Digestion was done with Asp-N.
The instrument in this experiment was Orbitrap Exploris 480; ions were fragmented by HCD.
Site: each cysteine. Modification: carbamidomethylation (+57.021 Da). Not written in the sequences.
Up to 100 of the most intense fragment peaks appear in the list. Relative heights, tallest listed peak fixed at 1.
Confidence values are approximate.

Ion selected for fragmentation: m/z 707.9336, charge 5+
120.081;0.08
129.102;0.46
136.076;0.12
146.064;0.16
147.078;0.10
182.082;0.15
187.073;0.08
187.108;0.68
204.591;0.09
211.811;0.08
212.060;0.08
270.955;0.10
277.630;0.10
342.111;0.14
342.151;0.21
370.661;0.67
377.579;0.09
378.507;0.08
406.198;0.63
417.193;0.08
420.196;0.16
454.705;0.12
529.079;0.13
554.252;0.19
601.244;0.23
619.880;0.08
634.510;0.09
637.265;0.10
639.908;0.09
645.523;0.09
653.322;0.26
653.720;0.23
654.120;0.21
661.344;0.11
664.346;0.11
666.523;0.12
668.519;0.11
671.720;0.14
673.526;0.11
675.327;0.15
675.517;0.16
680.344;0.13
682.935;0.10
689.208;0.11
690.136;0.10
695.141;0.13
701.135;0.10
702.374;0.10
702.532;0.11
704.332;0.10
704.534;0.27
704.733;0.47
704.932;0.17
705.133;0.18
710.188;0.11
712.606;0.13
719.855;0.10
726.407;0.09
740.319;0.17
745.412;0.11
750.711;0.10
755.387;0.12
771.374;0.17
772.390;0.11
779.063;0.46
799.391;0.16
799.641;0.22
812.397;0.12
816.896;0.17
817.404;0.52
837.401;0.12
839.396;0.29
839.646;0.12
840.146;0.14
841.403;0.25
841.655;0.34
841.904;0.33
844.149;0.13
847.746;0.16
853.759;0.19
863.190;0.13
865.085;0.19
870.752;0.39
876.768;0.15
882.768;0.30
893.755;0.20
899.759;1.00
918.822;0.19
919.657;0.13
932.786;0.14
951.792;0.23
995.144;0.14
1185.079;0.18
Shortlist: {"[+42.0106]-MSRHEGVSCDACLKGNFRGRRYKCLICY": "90%"}
Precursor mass error: +0.1 ppm; Bond coverage: 12 of 27; Precursor neutral mass: 3534.632 Da; Order taken from the database: M1-R3, C12-L13, K14-I26
Fragment annotation: imm. F 120.081 | imm. Y 136.076 | a1+ 146.064 | y1+ 182.082 | b4++ 277.630 | y2+ 342.111 | b5++ 342.151 | b6++ 370.661 | b3+ 417.193 | b7++ 420.196 | b8-H2O++ 454.705 | b4+ 554.252 | b10++ 601.244 | y15+++ 664.346 | prec-H2O^5 704.332 | prec-NH3^5 704.534 | prec-NH3^5 isotope 704.733 | prec-NH3^5 2nd isotope 704.932 | prec-NH3^5 3rd isotope 705.133 | b6+ 740.319 | y17+++ 755.387 | y18+++ 779.063 | y19+++ 817.404 | y20+++ 870.752 | y21+++ 899.759 | y22+++ 932.786 | y23+++ 951.792